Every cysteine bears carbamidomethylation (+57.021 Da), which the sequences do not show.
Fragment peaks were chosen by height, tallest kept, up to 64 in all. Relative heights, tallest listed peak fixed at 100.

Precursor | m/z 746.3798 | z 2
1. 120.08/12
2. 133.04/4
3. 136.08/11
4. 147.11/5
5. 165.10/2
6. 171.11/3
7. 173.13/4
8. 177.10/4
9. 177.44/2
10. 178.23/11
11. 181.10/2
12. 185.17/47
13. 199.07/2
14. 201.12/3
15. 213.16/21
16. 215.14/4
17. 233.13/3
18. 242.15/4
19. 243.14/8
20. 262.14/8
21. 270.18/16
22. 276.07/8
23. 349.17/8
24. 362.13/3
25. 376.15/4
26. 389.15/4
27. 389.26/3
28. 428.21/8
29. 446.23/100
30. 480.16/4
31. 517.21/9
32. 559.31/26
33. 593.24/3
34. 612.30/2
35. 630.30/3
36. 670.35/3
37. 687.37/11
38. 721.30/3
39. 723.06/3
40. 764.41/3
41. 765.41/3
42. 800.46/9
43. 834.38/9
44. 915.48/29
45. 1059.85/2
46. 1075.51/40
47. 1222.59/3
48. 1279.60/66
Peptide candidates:
1. VLGFCDLQLPSDK | confident, 99%
Elemental formula: C66H106N16O21S
Error: +0.8 ppm
Intensity explained: 82%
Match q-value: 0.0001
What each peak is: y1 147.11; y2 262.14; y3 349.17; y4 446.23; y5 559.31; y6 687.37; y7 800.46; y8 915.48; y9 1075.51; y10 1222.59; y11 1279.60; b2 213.16; b3 270.18; y4-H2O 428.21; y6-NH3 670.35; a2 185.17; internal LG 171.11; internal LQ 242.15; internal CD 276.07; internal CDL 389.15; internal GFCD 480.16; internal CDLQ 517.21; Imm-F 120.08; Imm-C(cam) 133.04

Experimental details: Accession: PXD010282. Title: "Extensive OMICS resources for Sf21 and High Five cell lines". Species in the dataset: Spodoptera frugiperda and Trichoplusia ni. Experimental condition: strain: High Five; material: cells; extract: tryptic peptides, high pH reversed-phase prefractionated; method: MaxQuant Andromeda peak list, HCD FTMS. The proteins were cleaved with trypsin. Note that fragments of known charge are reported as if singly charged.